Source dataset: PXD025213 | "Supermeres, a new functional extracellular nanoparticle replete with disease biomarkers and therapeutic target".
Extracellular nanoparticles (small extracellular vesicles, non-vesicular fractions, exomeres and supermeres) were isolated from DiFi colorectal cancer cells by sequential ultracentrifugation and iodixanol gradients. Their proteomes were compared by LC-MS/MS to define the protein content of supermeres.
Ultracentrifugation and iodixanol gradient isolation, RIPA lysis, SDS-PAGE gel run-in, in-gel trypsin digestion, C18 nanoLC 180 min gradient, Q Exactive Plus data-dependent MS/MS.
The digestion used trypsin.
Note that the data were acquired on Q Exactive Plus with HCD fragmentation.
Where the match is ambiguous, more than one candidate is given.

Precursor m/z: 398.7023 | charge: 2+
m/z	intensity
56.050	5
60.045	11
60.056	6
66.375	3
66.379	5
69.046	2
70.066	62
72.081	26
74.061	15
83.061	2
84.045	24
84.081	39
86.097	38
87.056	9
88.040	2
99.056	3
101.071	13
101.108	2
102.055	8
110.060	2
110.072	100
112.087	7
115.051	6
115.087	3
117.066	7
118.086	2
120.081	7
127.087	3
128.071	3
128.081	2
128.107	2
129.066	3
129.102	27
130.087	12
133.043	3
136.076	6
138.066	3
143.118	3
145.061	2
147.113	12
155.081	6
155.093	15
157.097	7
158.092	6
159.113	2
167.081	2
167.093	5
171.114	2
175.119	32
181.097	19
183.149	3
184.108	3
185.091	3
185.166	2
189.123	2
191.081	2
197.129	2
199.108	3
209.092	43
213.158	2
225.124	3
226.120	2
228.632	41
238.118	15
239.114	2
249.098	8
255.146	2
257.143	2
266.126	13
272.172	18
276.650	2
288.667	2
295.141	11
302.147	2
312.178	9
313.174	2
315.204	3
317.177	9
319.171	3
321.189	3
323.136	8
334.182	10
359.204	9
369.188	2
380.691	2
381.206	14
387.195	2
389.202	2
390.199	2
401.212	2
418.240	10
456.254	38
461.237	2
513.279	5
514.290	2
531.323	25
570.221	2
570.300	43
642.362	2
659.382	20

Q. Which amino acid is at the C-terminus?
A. R (arginine).

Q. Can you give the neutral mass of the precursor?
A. 795.390 Da, found by subtracting 1.00728 from the m/z and multiplying the difference by 2.

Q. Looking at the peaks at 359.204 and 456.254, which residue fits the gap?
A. The residue mass of proline (P) is 97.053, which matches the gap of 97.050.

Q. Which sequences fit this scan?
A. EPGGPSPR
Probability correct: 99%

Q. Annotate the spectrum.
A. y1+ +R = 175.119, y2+ +P = 272.172, y3+ +S = 359.204, y4+ +P = 456.254, y4++ = 228.632, y5+ +G = 513.279, y5++ = 257.143, y6+ +G = 570.300, y7++ +P = 334.182, y1-NH3+ = 158.092, y2-NH3+ = 255.146, y6-H2O++ = 276.650, b2-H2O+ = 209.092, b4-H2O+ = 323.136, a1+ = 102.055, a2+ = 199.108, imm S = 60.045, imm P = 70.066, imm E-H2O = 84.045, imm R-NH3 = 112.087
Probably co-isolated: HQIVGSR, 2+, precursor 398.73. Ions: b2+ = 266.126, y3+ = 319.171, y4+ = 418.240, y5+ = 531.323, y6+ = 659.382